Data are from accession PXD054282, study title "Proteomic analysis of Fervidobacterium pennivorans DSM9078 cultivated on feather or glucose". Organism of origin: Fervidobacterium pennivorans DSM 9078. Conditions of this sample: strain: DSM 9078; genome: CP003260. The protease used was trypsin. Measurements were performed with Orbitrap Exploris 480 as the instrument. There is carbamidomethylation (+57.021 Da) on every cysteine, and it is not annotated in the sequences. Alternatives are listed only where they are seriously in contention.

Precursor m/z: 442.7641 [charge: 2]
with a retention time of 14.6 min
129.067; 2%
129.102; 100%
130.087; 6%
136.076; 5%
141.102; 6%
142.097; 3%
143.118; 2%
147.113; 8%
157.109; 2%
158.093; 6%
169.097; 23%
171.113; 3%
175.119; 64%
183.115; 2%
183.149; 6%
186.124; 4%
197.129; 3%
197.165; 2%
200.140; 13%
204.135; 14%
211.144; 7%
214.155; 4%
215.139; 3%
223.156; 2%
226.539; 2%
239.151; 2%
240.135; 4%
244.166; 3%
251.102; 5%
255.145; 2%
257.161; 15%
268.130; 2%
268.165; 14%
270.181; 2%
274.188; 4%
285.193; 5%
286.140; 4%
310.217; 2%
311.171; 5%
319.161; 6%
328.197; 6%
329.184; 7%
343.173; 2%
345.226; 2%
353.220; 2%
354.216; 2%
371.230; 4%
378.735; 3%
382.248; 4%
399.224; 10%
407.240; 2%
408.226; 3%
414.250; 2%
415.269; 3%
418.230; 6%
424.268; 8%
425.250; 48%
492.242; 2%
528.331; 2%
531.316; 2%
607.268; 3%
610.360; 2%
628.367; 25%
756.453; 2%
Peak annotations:
147.113	y1 +K
204.135	y2 +G
319.161	y3 +D
418.230	y4 +V
531.316	y5 +I
628.367	y6 +P
378.735	y7²⁺ +K
414.250	y8²⁺ +A
129.067	b2 +GA
257.161	b3 +K
354.216	b4 +P
129.102	y1-H2O
130.087	y1-NH3
186.124	y2-H2O
610.360	y6-H2O
239.151	b3-H2O
240.135	b3-NH3
169.097	b4-NH3²⁺
Hits:
  GAKPIVDGK (confidence 0.99)
Mods: none
Formula: C39H69N11O12
Calculated mass: 883.5127 Da
Matched intensity: 44%
Bonds covered: 8 of 8
Organism: Fervidobacterium pennivorans
Precursor neutral mass: 883.514 Da
Order not shown by the fragments: none